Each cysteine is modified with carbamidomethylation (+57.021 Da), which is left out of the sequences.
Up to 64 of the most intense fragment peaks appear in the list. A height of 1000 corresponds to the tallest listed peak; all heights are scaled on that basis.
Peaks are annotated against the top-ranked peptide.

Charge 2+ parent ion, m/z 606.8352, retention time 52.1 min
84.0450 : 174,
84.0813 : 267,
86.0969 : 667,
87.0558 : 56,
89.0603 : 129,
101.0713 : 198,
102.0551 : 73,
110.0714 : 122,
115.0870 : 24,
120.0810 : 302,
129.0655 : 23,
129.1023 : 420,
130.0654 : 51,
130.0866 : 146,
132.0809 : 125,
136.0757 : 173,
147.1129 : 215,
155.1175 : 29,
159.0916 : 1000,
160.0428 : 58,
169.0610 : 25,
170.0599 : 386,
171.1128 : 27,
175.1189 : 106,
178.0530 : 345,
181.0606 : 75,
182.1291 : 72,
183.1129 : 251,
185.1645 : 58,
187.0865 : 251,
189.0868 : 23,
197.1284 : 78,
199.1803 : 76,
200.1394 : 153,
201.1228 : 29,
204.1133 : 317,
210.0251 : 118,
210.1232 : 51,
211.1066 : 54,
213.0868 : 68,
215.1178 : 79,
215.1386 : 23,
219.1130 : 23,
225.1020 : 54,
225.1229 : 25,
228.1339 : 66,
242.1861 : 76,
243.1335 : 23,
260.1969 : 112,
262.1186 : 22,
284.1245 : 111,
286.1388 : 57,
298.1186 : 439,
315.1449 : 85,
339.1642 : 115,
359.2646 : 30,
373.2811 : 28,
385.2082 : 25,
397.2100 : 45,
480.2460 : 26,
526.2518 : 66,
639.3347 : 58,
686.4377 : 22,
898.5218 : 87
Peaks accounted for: 147.11 -> y1 +K; 260.20 -> y2 +L; 373.28 -> y3 +L; 686.44 -> y6 +AIE; 898.52 -> y8 +PD; 315.14 -> b2 +WQ; 129.10 -> y1-H2O; 130.09 -> y1-NH3; 242.19 -> y2-H2O; 298.12 -> b2-NH3; 284.12 -> int PDA; 397.21 -> int PDAI; 526.25 -> int PDAIE; 639.33 -> int PDAIEL; 84.05 -> immonium E-H2O; 84.08 -> immonium K-NH3; 86.10 -> immonium L/I; 101.07 -> immonium Q; 102.06 -> immonium E; 159.09 -> immonium W
Candidate sequences: {"WQPDAIELLK": "99%"}
Modifications: none | Monoisotopic mass: 1211.6550 Da | Cleavages seen: 5 of 9 | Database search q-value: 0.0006 | Observed mass: 1211.656 Da

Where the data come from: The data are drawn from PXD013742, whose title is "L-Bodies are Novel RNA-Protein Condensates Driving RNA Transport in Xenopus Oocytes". Organism: Xenopus laevis. The sample: material: oocyte lysate, cross-linked, size-exclusion void-volume fractions; time: stage II oocyte. Proteolytic enzyme: trypsin. Mass spectrometer used: Q Exactive.